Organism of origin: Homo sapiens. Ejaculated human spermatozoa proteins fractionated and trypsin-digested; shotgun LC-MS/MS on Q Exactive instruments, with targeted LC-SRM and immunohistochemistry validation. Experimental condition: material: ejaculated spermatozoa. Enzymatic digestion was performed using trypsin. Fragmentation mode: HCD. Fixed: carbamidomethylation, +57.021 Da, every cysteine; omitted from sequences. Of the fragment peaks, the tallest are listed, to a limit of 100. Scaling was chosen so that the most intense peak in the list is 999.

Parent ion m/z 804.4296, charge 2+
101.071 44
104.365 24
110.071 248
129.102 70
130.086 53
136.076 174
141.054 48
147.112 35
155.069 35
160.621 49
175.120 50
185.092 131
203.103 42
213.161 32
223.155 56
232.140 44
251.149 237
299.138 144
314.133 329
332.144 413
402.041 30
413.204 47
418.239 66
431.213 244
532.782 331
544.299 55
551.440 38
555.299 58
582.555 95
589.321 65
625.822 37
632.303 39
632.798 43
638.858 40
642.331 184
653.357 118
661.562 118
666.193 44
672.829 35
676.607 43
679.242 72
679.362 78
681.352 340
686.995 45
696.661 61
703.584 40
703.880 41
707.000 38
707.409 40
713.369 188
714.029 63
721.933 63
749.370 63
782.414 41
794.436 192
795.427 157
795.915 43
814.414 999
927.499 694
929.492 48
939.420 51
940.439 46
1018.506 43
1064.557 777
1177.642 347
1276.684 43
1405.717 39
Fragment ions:
- y1 +R, 175.120
- y2 +G, 232.140
- y4 +SV, 418.239
- y5 +H, 555.299
- y6 +S, 642.331
- y7 +A, 713.369
- y8 +T, 814.414
- y9 +I, 927.499
- y10 +H, 1064.557
- y10 2+, 532.782
- y11 +L, 1177.642
- y11 2+, 589.321
- y12 2+ +V, 638.858
- b2 +TT, 203.103
- b3 +E, 332.144
- b4 +V, 431.213
- b5 +L, 544.299
- b6 +H, 681.352
- b7 +I, 794.436
- b2-H2O, 185.092
- b3-H2O, 314.133
- b4-H2O, 413.204
- a6, 653.357
- prec-H2O 2+, 795.427
- prec-NH3 2+, 795.915
- int VL, 213.161
- int LH-CO, 223.155
- int LH, 251.149
- imm. H, 110.071
Top candidate: TTEVLHITASHSVGR (confidence 0.99)
PTMs: none
Elemental formula: C68H114N22O23
Calculated monoisotopic mass: 1606.8427 Da
Explained intensity: 76%
Backbone bonds with an ion: 12 of 14
Source protein: Radial spoke head 14 homolog (RSPH14, Q9UHP6)
Observed mass: 1606.845 Da
Order not fixed by the main ion series: S12-V13